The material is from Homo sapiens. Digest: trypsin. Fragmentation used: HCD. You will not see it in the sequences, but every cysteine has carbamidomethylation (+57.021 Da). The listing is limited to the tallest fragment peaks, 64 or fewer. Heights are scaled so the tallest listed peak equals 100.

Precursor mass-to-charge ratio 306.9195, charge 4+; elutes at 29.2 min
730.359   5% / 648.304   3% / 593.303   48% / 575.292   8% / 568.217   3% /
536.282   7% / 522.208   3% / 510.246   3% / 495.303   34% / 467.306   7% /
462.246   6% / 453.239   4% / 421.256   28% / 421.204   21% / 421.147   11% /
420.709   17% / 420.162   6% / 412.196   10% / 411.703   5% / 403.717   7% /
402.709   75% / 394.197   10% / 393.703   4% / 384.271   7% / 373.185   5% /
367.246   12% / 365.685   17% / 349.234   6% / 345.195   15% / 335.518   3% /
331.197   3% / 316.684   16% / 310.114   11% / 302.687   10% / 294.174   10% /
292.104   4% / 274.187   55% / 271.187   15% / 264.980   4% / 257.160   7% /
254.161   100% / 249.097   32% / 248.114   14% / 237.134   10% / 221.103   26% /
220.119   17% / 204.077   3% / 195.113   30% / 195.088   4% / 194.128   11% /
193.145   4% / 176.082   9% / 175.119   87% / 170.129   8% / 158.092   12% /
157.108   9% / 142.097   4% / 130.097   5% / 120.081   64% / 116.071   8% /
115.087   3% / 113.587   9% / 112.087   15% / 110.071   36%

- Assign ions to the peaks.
  175.119 -> y1; 274.187 -> y2; 421.256 -> y3; 536.282 -> y4; 593.303 -> y5; 730.359 -> y6; 365.685 -> y6(2+); 254.161 -> b2; 367.246 -> b3; 495.303 -> b4; 316.684 -> b5(2+); 345.195 -> b6(2+); 402.709 -> b7(2+); 157.108 -> y1-18; 158.092 -> y1-17; 257.160 -> y2-17; 575.292 -> y5-18; 420.709 -> y7-18(2+); 421.204 -> y7-17(2+); 237.134 -> b2-17; 349.234 -> b3-18; 393.703 -> b7-18(2+); 394.197 -> b7-17(2+); 467.306 -> a4; 195.088 -> internal HG; 310.114 -> internal HGD; 110.071 -> immonium H; 112.087 -> immonium R-17; 120.081 -> immonium F

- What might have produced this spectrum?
  RPIQHGDFVR
Assignment confidence: near certain

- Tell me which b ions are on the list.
  b2, b3, b4, b5, b6 and b7.

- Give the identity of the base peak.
  The ion b2 gives the peak at m/z 254.161; it corresponds to the first 2 residues (RP), charge 1+.